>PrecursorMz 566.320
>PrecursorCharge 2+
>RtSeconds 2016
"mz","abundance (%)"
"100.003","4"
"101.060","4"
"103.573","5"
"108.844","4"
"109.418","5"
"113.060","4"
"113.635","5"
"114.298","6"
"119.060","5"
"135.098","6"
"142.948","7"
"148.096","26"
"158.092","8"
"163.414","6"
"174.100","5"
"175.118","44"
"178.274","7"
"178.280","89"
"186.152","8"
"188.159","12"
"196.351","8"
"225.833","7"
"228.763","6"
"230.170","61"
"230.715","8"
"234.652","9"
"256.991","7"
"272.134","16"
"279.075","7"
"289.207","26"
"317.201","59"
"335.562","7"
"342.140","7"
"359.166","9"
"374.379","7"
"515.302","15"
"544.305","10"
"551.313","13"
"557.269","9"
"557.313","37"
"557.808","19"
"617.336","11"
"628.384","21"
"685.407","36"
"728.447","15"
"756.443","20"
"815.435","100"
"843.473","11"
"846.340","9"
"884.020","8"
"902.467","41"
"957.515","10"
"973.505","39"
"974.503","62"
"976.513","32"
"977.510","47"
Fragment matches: {"y1": 175.118, "y6": 617.336, "y8": 815.435, "b1": 317.201, "b3": 515.302, "b4": 628.384, "b5": 685.407, "b6": 756.443, "b7": 843.473, "b8": 957.515, "y1-NH3": 158.092, "y2-NH3": 272.134, "y3-NH3": 359.166, "a1": 289.207, "a6": 728.447, "precursor-H2O(2+)": 557.313, "precursor-NH3(2+)": 557.808, "intact tag": 230.170}
Matches: {"(tmt)-SPTLGASNR": 0.99}
Elemental formula: C44[13C]4H83N14[15N]O16
Theoretical neutral mass: 1130.6247 Da
Share of listed intensity explained: 49%
Measured neutral mass: 1130.625 Da
Residues whose order the peaks leave open: P2-T3

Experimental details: Species listed for the study: Canis lupus familiaris and Angiostrongylus vasorum. Recorded for this sample: material: serum; health: healthy; tmt channels: Angiostrongylus vasorum ESP-treated and PBS control, 5 dogs each; extract: post-polymer N-terminal peptides (TAILS). Digest: trypsin. The peptide ions were fragmented by HCD; the mass spectrometer was Orbitrap Fusion Lumos.